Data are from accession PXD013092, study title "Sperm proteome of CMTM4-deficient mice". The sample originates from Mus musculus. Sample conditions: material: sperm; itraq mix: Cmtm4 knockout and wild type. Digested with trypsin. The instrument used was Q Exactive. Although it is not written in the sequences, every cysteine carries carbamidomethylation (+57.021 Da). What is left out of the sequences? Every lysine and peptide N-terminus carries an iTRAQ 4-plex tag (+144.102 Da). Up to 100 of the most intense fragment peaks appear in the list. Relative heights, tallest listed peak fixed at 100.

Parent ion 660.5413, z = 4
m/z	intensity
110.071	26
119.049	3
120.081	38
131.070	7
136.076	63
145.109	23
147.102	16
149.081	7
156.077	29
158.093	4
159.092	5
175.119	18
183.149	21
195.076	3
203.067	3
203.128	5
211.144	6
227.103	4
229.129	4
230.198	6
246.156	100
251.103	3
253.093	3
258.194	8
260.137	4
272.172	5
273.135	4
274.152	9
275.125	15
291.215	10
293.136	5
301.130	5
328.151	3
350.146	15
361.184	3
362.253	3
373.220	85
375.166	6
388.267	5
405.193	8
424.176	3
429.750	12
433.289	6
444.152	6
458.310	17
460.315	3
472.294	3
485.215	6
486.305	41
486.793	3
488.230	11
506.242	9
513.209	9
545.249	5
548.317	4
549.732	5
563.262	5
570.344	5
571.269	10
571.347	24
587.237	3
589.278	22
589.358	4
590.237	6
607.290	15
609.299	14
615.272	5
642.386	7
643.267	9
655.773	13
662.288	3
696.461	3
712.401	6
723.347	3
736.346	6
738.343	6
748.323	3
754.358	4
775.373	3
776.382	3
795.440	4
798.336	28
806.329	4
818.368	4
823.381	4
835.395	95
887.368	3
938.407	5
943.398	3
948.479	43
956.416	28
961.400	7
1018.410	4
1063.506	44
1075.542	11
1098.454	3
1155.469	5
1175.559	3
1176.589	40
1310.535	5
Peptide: EMTTFSDYPIPDHYPNYMHH
ID confidence: 99%
Chemical formula: C117[13C]3H163N28[15N]O35S2 | Monoisotopic mass: 2638.1379 Da | Precursor error: -0.7 ppm | Share of listed intensity explained: 42% | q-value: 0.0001 | Specificity: one end was not made by the enzyme
Fragment annotation: 156.077 = y1, 293.136 = y2, 424.176 = y3, 587.237 = y4, 798.336 = y6, 961.400 = y7, 1098.454 = y8, 549.732 = y8²⁺, 1310.535 = y10, 655.773 = y10²⁺, 943.398 = y15²⁺, 274.152 = b1, 405.193 = b2, 506.242 = b3, 607.290 = b4, 754.358 = b5, 956.416 = b7, 275.125 = y2-H2O, 488.230 = b3-H2O, 589.278 = b4-H2O, 736.346 = b5-H2O, 823.381 = b6-H2O, 938.407 = b7-H2O, 246.156 = a1, 350.146 = internal PDH, 375.166 = internal YPN, 513.209 = internal PDHY, 643.267 = internal PNYMH, 723.347 = internal PIPDHY, 110.071 = H immonium, 120.081 = F immonium, 136.076 = Y immonium, 145.109 = whole tag